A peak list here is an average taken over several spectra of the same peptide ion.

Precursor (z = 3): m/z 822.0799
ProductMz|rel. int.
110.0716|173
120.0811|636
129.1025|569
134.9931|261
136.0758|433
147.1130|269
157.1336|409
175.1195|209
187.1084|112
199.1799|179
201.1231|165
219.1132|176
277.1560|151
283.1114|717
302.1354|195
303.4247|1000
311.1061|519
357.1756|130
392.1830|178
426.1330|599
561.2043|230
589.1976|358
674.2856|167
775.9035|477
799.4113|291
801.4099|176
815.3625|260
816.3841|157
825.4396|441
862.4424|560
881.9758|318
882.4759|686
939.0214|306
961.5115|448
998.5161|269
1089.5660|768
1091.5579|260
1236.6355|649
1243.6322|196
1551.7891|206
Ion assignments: y1 +K (147.11); y7 (862.44); y8 +V (961.51); y10 +GA (1089.57); y11 +F (1236.64); y15²⁺ (775.90); y16²⁺ +V (825.44); y17²⁺ +I (881.98); b2 +M(ox)Y (311.11); b3 +D (426.13); b4 +Y (589.20); b6 +II (815.36); y1-H2O (129.10); a2 (283.11); a4 (561.20); int(YI) (277.16); int(NEL) (357.18); int(DYI) (392.18); immonium F (120.08); immonium Y (136.08)
Candidate sequences:
1) M(ox)YDYIIVGSGLFGAVC(cam)ANELKK (confidence 0.99)
Modifications: oxidation on M1 and carbamidomethylation on C16 | Theoretical neutral mass: 2463.2178 Da | Backbone bonds with an ion: 11 of 21 | Protein: UDP-galactopyranose mutase (glf, P37747) | Position in protein: 1-22

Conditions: The analysed material came from Escherichia coli. The experiment used HCD for fragmentation.